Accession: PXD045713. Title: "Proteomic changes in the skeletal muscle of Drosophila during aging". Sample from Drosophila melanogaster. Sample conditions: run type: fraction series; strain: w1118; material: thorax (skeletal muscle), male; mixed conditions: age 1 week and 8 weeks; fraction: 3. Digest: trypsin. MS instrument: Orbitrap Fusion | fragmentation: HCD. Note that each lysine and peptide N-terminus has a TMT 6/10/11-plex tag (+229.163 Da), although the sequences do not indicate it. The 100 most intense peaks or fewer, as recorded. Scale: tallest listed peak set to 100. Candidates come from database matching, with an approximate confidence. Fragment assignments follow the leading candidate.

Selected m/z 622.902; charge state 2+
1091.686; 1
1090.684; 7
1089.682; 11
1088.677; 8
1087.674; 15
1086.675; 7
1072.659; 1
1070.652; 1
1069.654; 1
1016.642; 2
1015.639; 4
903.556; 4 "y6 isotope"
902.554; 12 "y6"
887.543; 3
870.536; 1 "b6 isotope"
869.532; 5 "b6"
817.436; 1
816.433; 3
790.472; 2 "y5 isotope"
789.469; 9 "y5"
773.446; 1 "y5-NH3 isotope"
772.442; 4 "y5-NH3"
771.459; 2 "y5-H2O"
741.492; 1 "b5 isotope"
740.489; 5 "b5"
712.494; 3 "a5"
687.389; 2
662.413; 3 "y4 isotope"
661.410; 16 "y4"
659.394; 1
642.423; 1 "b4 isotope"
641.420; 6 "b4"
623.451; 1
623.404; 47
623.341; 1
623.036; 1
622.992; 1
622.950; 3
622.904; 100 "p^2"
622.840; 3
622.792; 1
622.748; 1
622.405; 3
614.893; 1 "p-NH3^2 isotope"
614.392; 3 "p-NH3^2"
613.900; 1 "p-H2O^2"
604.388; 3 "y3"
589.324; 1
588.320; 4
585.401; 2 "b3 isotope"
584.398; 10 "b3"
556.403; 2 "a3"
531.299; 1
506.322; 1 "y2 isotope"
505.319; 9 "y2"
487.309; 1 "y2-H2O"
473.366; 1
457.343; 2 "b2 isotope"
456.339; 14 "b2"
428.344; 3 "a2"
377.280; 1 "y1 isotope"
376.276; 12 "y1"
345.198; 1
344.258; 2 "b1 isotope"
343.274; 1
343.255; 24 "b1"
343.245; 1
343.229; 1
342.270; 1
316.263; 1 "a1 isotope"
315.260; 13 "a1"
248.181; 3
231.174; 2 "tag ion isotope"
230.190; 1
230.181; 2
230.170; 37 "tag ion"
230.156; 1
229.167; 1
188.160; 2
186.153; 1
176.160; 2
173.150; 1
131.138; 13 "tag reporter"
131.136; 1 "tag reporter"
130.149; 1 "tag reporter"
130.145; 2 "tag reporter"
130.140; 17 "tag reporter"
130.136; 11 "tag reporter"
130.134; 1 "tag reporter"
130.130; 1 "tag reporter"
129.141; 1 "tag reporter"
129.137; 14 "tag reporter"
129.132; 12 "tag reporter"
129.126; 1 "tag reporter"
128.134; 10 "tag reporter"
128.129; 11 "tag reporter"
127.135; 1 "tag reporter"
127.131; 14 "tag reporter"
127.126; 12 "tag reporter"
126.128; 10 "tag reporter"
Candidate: LLQGVEK, 99%
Modified residues: only the fixed ones
Chemical formula: C51[13C]8H103N11[15N]2O15
Theoretical neutral mass: 1243.7906 Da
Intensity explained: 75%